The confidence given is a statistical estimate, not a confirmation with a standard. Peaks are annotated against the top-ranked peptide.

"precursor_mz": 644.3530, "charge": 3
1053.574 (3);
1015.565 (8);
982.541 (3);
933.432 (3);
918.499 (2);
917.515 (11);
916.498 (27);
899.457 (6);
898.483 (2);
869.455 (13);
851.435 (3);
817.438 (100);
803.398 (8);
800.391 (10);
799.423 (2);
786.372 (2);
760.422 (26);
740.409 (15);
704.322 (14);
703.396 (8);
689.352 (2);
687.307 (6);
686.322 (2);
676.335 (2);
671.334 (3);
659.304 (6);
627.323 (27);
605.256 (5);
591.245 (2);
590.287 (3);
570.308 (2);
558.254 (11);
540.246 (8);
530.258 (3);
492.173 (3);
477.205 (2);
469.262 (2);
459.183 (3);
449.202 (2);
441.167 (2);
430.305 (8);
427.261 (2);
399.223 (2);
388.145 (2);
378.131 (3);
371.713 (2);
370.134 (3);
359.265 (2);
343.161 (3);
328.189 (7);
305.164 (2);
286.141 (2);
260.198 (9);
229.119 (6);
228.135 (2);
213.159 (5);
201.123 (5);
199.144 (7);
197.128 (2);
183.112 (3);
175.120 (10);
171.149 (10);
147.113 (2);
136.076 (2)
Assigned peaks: y1 at 147.113 | y2 at 260.198 | y3 at 359.265 | y4 at 430.305 | y7 at 703.396 | y8 at 760.422 | y9 at 817.438 | y10 at 916.498 | b2 at 228.135 | b3 at 343.161 | b5 at 605.256 | b6 at 704.322 | b9 at 1015.565 | y8-H2O^2 at 371.713 | y9-H2O at 799.423 | b6-H2O at 686.322 | b6-NH3 at 687.307 | b7-NH3 at 800.391 | b8-H2O at 898.483 | b8-NH3 at 899.457 | internal VV-CO at 171.149 | internal VV at 199.144 | internal VL at 213.159 | internal DAV at 286.141 | internal DVL at 328.189 | internal DFD at 378.131 | internal DAVI at 399.223 | internal NDFD at 492.173
Shortlist:
- LNDFDVLVVVGGGTDAVIK 0.99
Chemical formula: C87H143N21O28; Mass error: -2.1 ppm; Precursor neutral mass: 1930.037 Da; Order not fixed by the main ion series: L1-N2, F4-D5, L7-V9, G13-D15

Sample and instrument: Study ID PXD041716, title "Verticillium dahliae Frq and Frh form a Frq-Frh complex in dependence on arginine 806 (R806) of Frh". Species of origin: Verticillium dahliae JR2. Experimental condition: strain: JR2; material: mycelium; medium: simulated xylem medium; time: 2 days; extract: GFP pull-down eluate. Proteins were subjected to digestion with trypsin. Run on Q Exactive HF. Processing: isotope clusters collapsed and converted to charge 1; other peaks left as measured.